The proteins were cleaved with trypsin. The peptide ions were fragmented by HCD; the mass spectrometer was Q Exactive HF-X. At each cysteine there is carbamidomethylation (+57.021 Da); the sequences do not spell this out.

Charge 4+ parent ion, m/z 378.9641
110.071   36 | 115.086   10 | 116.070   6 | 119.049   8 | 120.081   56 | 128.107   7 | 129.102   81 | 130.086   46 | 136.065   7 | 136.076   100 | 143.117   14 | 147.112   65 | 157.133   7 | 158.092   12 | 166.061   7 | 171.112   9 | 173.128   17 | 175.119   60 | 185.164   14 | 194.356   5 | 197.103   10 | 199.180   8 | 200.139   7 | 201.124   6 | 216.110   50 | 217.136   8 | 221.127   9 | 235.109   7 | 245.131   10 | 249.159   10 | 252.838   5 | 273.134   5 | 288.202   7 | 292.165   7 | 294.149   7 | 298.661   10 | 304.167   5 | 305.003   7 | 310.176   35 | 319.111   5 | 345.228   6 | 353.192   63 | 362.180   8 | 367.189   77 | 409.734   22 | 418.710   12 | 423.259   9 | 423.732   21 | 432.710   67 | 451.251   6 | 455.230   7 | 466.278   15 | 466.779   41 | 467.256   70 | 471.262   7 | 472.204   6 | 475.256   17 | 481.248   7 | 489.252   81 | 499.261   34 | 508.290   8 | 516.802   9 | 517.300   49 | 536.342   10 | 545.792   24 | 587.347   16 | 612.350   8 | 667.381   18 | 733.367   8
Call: LGRPTSPHMLIYK, very high
Modified residues: none | Chemical formula: C69H113N19O17S | Theoretical neutral mass: 1511.8283 Da | Precursor error: -0.6 ppm | Matched intensity: 43% | Backbone bonds with an ion: 8 of 12 | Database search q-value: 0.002 | Observed mass: 1511.827 Da
Labelled peaks:
136.08 immonium Y
489.25 b9++
129.10 y1-H2O
467.26 y12+++
147.11 y1
130.09 y1-NH3
110.07 immonium H
310.18 y2
545.79 b10++
423.73 b8++
667.38 y5
143.12 a2
536.34 y4
171.11 b2
423.26 y3
612.35 b6
508.29 b5-NH3
292.17 y2-H2O
451.25 y7++